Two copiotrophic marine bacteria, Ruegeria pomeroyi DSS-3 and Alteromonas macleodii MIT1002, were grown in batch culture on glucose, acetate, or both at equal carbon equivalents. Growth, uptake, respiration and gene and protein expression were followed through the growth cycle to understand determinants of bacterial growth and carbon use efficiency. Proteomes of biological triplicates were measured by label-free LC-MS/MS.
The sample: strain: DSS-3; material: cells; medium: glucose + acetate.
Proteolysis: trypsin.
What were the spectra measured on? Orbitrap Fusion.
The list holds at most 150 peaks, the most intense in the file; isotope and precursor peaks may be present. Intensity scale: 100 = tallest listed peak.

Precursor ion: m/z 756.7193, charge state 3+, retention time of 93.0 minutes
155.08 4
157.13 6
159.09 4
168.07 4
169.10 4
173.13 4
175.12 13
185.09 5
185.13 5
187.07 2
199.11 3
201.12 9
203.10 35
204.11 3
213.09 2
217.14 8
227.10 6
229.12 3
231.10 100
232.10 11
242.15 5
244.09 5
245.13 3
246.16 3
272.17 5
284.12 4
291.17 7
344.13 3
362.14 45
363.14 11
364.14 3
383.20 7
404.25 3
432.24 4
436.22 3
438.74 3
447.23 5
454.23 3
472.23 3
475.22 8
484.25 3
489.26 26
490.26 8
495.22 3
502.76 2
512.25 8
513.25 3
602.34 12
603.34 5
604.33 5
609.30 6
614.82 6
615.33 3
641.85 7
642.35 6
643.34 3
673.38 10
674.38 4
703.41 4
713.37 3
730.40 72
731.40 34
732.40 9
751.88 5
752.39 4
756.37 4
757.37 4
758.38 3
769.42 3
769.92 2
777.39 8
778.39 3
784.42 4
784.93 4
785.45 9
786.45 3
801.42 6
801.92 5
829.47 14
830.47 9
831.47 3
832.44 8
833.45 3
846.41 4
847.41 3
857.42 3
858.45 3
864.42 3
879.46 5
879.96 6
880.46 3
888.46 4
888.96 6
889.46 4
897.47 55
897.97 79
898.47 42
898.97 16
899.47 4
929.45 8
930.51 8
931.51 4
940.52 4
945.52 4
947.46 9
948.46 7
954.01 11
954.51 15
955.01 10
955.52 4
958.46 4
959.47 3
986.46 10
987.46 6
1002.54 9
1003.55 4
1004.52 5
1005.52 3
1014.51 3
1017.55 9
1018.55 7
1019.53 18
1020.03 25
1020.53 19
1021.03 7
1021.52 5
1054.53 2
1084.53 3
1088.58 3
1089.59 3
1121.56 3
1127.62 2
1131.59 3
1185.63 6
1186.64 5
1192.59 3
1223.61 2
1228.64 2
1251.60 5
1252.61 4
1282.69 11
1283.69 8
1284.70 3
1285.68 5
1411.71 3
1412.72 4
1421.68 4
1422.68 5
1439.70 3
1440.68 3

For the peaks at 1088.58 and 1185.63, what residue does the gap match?
The spacing of 97.05 matches proline (P), whose residue mass is 97.05.

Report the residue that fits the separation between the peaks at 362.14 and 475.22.
The two peaks differ by 113.08; this matches leucine or isoleucine (L/I), residue mass 113.08.

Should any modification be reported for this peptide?
Modifications to report: none.

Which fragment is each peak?
ion	m/z
internal AL-CO	157.13
immonium W	159.09
internal PA	169.10
internal TV-CO	173.13
y1	175.12
internal AL	185.13
internal PE-CO	199.11
internal TV	201.12
a2	203.10
a2 13C	204.11
b2-H2O	213.09
internal PE	227.10
b2	231.10
b2 13C	232.10
internal GAL	242.15
y4++	245.13
y2	246.16
b3-H2O	344.13
b3	362.14
b3 13C	363.14
internal PER	383.20
y3	432.24
a4	447.23
internal PPAST	454.23
y4-NH3	472.23
b4	475.22
y4	489.26
y4 13C	490.26
internal PERE	512.25
internal PERE 13C	513.25
y5	602.34
y5 13C	603.34
internal PEREP	609.30
y13++	641.85
y13++ 13C	642.35
y6	673.38
y6 13C	674.38
y7-NH3	713.37
y7	730.40
y7 13C	731.40
y7 13C2	732.40
y15++	784.42
y15++ 13C	784.93
y8	829.47
y8 13C	830.47
y8 13C2	831.47
b7	857.42
y17-H2O++	888.46
y17-NH3++	888.96
y17-NH3++ 13C	889.46
y17++	897.47
y17++ 13C	897.97
y17++ 13C2	898.47
y17++ 13C3	898.97
y9	930.51
y9 13C	931.51
y18++	954.01
y18++ 13C	954.51
y18++ 13C2	955.01
y18++ 13C3	955.52
a8	958.46
a8 13C	959.47
b8	986.46
b8 13C	987.46
y10	1017.55
y10 13C	1018.55
y19++	1019.53
y19++ 13C	1020.03
y19++ 13C2	1020.53
y19++ 13C3	1021.03
y11	1088.58
y11 13C	1089.59
y12	1185.63
y12 13C	1186.64
a11	1223.61
b11	1251.60
b11 13C	1252.61
y13	1282.69
y13 13C	1283.69
y13 13C2	1284.70
b13-H2O	1421.68
b13-H2O 13C	1422.68

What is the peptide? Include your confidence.
TEMLPEREPPASTVGALGWAR - confident, 99%

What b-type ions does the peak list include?
b2, b3, b4, b7, b8 and b11.

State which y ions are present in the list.
y1, y2, y3, y4, y5, y6, y7, y8, y9, y10, y11, y12, y13, y15, y17, y18 and y19.

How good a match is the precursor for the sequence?
The expected m/z is 756.7196, making the error -0.3 ppm.

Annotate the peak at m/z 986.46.
m/z 986.46 is assigned as b8, that is, the first 8 residues (TEMLPERE), charge 1+.